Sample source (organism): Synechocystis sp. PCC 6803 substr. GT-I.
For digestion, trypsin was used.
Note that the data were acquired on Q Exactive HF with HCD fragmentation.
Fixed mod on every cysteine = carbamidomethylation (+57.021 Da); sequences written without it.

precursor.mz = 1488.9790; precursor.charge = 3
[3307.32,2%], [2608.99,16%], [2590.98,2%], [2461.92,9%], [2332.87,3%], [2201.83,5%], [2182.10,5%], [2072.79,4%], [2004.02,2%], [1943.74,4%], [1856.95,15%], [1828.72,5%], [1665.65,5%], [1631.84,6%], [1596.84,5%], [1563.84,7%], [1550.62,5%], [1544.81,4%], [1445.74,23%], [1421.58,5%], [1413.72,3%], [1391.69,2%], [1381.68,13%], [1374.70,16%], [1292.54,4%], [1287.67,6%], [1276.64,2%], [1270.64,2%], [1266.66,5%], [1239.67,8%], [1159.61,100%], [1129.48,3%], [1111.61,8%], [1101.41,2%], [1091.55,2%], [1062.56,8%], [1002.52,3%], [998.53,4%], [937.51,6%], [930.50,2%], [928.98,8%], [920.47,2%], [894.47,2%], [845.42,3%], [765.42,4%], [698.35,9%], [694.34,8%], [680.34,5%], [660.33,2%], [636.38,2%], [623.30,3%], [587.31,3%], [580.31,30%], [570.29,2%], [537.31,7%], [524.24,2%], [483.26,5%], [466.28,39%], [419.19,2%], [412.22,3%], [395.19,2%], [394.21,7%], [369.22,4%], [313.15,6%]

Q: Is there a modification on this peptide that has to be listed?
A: The answer is no.

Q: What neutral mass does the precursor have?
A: Mass (neutral) 4463.915 Da, computed as (m/z − 1.00728) × 3.

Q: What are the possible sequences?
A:
  DFVGISEHDEYEEDYDEEMEFPQSVASQPPAEEVAPPPR (0.99)

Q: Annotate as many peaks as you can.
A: internal-PQS (313.15) | y3 (369.22) | internal-QPPA (394.21) | internal-PQSV (412.22) | b4 (419.19) | y4 (466.28) | y9++ (483.26) | internal-PPAEE (524.24) | y5 (537.31) | internal-PQSVAS (570.29) | y11++ (580.31) | internal-PPAEEV (623.30) | y6 (636.38) | y7 (765.42) | y8 (894.47) | y18-NH3++ (920.47) | y18++ (928.98) | y19++ (1002.52) | y10 (1062.56) | b10 (1129.48) | y11 (1159.61) | y12-NH3 (1270.64) | y12 (1287.67) | b11 (1292.54) | y13 (1374.70) | b12 (1421.58) | y14 (1445.74) | y15 (1544.81) | b13 (1550.62) | y16 (1631.84) | b14 (1665.65) | b15 (1828.72) | y18 (1856.95) | b16 (1943.74) | y19 (2004.02) | b17 (2072.79) | b18 (2201.83) | b19 (2332.87) | b20 (2461.92) | b21-H2O (2590.98) | b21 (2608.99)

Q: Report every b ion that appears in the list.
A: b4, b10, b11, b12, b13, b14, b15, b16, b17, b18, b19, b20 and b21.

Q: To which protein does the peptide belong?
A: Cell division protein SepF (sepF, P73376), residues 8 to 46.

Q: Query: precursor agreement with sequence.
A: The theoretical m/z is 1488.9798, which gives an error of -0.5 ppm.

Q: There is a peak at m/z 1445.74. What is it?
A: m/z 1445.74 is due to y14, that is, the last 14 residues (ASQPPAEEVAPPPR), charge 1+.